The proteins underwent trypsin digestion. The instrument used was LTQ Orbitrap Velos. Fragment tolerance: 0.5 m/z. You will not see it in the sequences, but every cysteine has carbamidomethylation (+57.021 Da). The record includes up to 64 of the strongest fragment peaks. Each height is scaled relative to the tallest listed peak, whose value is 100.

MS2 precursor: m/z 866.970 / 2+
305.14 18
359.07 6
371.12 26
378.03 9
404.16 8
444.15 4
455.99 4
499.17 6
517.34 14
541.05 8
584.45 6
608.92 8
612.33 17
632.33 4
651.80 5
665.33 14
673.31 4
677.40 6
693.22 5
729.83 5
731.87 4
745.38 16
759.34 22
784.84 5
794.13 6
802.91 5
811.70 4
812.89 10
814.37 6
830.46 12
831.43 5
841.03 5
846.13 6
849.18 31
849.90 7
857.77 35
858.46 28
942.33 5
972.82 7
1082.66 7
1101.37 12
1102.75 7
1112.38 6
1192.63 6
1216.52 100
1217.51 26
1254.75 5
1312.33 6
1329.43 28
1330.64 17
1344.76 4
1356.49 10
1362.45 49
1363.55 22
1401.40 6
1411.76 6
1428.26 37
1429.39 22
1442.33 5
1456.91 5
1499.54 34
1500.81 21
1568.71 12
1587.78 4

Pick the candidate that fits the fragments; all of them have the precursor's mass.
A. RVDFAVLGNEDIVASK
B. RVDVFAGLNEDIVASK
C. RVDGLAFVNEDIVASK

Result: C, RVDGLAFVNEDIVASK. Counting the matched b and y ions gives 16 for A, 17 for B and 20 for C.

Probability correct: 99%
Annotated peaks: 1216.52 b_11; 1362.45 y_13; 857.77 precursor-18^2; 1499.54 b_14; 1329.43 b_12; 371.12 b_3; 1217.51 b_11 M+1; 759.34 b_7; 1363.55 y_13 M+1; 305.14 y_3; 612.33 b_6; 665.33 b_12^2; 517.34 y_5; 1101.37 b_10; 1568.71 b_15-18; 830.46 a_8; 608.92 b_11^2; 404.16 y_4; 541.05 b_5; 584.45 a_6; 1192.63 y_11; 499.17 y_5-18; 1411.76 b_13-17; 632.33 y_6; 1344.76 y_13-18